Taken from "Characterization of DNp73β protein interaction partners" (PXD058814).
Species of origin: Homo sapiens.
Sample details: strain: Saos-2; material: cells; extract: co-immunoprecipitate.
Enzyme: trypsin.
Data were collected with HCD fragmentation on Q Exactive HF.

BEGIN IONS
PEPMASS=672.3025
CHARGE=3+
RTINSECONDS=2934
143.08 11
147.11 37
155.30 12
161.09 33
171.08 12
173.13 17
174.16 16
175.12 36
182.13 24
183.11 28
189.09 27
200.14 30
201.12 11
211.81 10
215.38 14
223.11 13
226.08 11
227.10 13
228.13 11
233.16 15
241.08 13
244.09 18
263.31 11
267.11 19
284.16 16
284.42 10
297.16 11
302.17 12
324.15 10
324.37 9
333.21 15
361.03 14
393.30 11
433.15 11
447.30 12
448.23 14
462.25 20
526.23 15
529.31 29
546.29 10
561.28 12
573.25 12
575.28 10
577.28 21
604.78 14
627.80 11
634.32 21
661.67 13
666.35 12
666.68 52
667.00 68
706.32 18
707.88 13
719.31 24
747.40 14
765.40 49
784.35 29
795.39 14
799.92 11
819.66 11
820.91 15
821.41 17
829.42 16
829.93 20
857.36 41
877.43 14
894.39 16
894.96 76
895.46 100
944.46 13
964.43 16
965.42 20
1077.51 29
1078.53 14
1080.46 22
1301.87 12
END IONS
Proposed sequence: TSLFENDKDAGMEN(deam)ESVK
Assignment confidence: 99%
Chemical formula: C83H131N21O35S | Calculated mass: 2013.8837 Da | Share of listed intensity explained: 24% | Bond coverage: 12 of 17 | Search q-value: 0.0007 | From protein: Leucine zipper protein 1 (LUZP1, Q86V48) | Residues: 702-719 | Order taken from the database: T1-S2, F4-E5, N6-D7, G11-M12, S16-V17
Labelled peaks:
147.11  y1
161.09  a2
171.08  b2-H2O
189.09  b2
244.09  int. DAG
284.16  b3-H2O
302.17  b3
333.21  y3
462.25  y4
577.28  y5
604.78  y11++
706.32  y6
719.31  y13++
857.36  y15++
894.39  y8
965.42  y9
1080.46  y10